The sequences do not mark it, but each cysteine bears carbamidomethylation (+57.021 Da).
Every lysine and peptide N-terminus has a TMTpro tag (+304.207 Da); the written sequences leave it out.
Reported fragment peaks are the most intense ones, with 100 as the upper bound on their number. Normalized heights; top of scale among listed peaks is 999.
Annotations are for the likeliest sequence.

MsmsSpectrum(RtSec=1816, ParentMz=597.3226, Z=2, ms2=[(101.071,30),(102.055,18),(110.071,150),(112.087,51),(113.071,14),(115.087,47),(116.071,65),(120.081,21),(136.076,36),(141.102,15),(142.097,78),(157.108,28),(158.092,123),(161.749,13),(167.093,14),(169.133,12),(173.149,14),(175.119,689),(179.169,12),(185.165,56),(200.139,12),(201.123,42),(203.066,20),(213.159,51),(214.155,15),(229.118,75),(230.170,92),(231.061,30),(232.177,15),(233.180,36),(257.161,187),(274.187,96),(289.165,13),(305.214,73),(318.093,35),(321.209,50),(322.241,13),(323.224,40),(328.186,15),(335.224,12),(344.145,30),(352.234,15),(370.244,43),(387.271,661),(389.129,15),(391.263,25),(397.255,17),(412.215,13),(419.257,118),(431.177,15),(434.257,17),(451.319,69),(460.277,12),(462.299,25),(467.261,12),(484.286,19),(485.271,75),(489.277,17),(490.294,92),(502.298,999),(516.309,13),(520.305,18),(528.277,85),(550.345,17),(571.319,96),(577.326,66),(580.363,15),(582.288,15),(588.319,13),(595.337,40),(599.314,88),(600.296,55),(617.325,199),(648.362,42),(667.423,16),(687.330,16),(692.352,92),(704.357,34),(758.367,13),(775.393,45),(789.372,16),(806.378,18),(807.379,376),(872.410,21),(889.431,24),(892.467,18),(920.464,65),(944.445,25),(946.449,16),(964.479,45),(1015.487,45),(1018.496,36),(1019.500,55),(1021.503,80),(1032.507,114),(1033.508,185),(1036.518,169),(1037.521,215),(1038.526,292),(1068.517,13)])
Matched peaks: R-NH3 immonium 112.087, y1-H2O 157.108, y1-NH3 158.092, y1 175.119, int(IV-CO) 185.165, int(DI-CO) 201.123, int(SN(deam)) 203.066, int(IV) 213.159, int(DI) 229.118, int(N(deam)D) 231.061, y2-NH3 257.161, y2 274.187, cleaved tag 305.214, int(SN(deam)D) 318.093, int(DIV) 328.186, int(N(deam)DI) 344.145, y3-NH3 370.244, y3 387.271, int(ASN(deam)D) 389.129, a1 391.263, b1 419.257, int(SN(deam)DI) 431.177, a2 462.299, y4-H2O 484.286, y4-NH3 485.271, b2 490.294, y4 502.298, b3 577.326, precursor-H2O++ 588.319, y5-H2O 599.314, y5-NH3 600.296, y5 617.325, y6-NH3 687.330, b4 692.352, y6 704.357, y7-NH3 758.367, y7 775.393, b5-H2O 789.372, b5 807.379, a6 892.467, b6 920.464
Proposed peptide: NASN(deam)DIVR - fairly confident, 90%
Modified residues: deamidation on N4
Elemental formula: C43[13C]7H85N13[15N]2O18
Monoisotopic mass: 1192.6373 Da
Share of listed intensity explained: 64%
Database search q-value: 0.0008
Protein: 26S proteasome non-ATPase regulatory subunit 1 (PSMD1, Q99460)
Location: 467-474

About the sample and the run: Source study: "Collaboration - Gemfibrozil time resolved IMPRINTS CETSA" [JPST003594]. Source organism: Homo sapiens. Peptides were generated by digestion with trypsin. Instrument and fragmentation method: Q Exactive, HCD.